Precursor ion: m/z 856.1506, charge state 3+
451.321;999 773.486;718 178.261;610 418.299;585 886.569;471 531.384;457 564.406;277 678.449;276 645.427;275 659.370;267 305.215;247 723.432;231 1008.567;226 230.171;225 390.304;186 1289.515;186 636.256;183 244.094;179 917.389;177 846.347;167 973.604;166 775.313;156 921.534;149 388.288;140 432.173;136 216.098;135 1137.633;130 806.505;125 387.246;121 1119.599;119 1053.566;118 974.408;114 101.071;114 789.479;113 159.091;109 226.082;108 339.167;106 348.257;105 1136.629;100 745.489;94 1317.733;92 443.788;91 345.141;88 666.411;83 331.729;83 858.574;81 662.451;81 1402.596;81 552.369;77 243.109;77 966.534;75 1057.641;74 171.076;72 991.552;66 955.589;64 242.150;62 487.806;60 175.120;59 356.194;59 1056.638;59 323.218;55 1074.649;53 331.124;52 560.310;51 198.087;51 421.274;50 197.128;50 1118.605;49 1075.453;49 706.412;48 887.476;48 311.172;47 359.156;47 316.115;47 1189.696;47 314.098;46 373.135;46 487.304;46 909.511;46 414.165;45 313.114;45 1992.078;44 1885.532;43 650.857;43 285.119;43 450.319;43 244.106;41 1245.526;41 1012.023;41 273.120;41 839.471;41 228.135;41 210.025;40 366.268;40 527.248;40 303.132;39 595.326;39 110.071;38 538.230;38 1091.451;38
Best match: (tmtpro)-IINQISTNEIQSDQNLK(tmtpro) (0.99)
Modifications: a TMTpro tag on the N-terminus and a TMTpro tag on K17
Mass error: +1.6 ppm
Explained intensity: 58%
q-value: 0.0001
From protein: Angiopoietin-related protein 2 (Angptl2, Q9R045)
Protein's organism: Mus musculus
Stretches of unproven order: N8-E9
Annotation: 451.321 y(1), 564.406 y(2), 678.449 y(3), 806.505 y(4), 921.534 y(5), 1008.567 y(6), 1136.629 y(7), 418.299 b(1), 531.384 b(2), 645.427 b(3), 773.486 b(4), 886.569 b(5), 973.604 b(6), 1074.649 b(7), 1317.733 b(9), 789.479 y(4)-NH3, 1118.605 y(7)-H2O, 1119.599 y(7)-NH3, 955.589 b(6)-H2O, 1056.638 b(7)-H2O, 390.304 a(1), 745.489 a(4), 858.574 a(5), 198.087 int. TN-H2O, 216.098 int. TN, 226.082 int. NE-H2O, 228.135 int. IN, 242.150 int. QI, 243.109 int. NQ, 244.094 int. NE, 285.119 int. STN-H2O, 303.132 int. STN, 313.114 int. QSD-H2O, 331.124 int. QSD, 345.141 int. TNE, 356.194 int. INQ, 432.173 int. STNE, 101.071 Imm-Q, 305.215 whole tag, 1057.641 b(7)-H2O M+1, 1137.633 y(7) M+1

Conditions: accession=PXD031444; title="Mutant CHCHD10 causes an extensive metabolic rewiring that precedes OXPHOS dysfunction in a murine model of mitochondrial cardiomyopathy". Organism: Mus musculus. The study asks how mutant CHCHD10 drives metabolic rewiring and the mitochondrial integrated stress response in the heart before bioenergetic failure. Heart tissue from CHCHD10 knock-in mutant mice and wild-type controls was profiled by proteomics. Conditions of this sample: material: heart. The proteins were cleaved with trypsin. Acquired on Orbitrap Fusion Lumos with HCD.